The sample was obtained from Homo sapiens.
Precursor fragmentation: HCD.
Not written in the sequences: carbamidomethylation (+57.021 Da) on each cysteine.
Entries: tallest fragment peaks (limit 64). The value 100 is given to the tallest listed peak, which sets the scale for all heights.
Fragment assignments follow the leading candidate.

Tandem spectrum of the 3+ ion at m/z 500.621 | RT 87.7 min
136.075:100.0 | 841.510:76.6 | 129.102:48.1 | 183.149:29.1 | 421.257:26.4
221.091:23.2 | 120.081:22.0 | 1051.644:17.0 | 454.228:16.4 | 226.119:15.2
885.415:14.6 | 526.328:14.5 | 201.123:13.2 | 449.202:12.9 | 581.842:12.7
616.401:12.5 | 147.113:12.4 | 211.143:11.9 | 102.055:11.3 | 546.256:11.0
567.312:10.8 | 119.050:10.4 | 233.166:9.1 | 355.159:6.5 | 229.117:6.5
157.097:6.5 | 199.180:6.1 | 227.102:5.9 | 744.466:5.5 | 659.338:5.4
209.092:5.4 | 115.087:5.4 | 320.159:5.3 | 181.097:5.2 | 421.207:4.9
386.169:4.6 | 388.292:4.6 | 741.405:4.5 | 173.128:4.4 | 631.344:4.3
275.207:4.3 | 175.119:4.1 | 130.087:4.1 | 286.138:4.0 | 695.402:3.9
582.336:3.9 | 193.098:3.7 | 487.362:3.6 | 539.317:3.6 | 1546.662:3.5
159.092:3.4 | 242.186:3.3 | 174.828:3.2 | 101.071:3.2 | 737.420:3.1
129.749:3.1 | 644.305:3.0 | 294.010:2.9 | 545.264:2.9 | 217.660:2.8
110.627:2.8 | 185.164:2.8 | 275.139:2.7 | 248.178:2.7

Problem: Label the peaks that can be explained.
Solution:
| m/z | ion |
|---|---|
| 147.113 | y1 |
| 275.207 | y2 |
| 388.292 | y3 |
| 487.362 | y4 |
| 616.401 | y5 |
| 744.466 | y6 |
| 841.510 | y7 |
| 421.257 | y7²⁺ |
| 1051.644 | y9 |
| 526.328 | y9²⁺ |
| 221.091 | b2 |
| 320.159 | b3 |
| 449.202 | b4 |
| 546.256 | b5 |
| 659.338 | b6 |
| 129.102 | y1-H2O |
| 130.087 | y1-NH3 |
| 581.842 | y10-H2O²⁺ |
| 582.336 | y10-NH3²⁺ |
| 193.098 | a2 |
| 421.207 | a4 |
| 631.344 | a6 |
| 157.097 | internal-GV |
| 183.149 | internal-PL-CO |
| 201.123 | internal-VE-CO |
| 209.092 | internal-EP-H2O |
| 211.143 | internal-PL |
| 226.119 | internal-PQ |
| 227.102 | internal-EP |
| 229.117 | internal-VE |
| 242.186 | internal-LK |
| 286.138 | internal-GVE |
| 355.159 | internal-PQE |
| 454.228 | internal-PQEV |
| 567.312 | internal-PQEVL |
| 695.402 | internal-PQEVLK |
| 101.071 | imm(Q) |
| 102.055 | imm(E) |
| 136.075 | imm(Y) |

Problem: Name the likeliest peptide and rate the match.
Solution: YGVEPLPQEVLKK (almost certain)

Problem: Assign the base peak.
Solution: m/z 136.075 is assigned as imm(Y), that is, the immonium ion of tyrosine.

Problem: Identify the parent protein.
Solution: DNA replication licensing factor MCM2 (MCM2, P49736), residues 710 to 722.

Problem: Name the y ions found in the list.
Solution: y1, y2, y3, y4, y5, y6, y7 and y9.

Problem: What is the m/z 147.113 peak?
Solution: mz=147.113; ion=y1; description=the last residue (K), charge 1+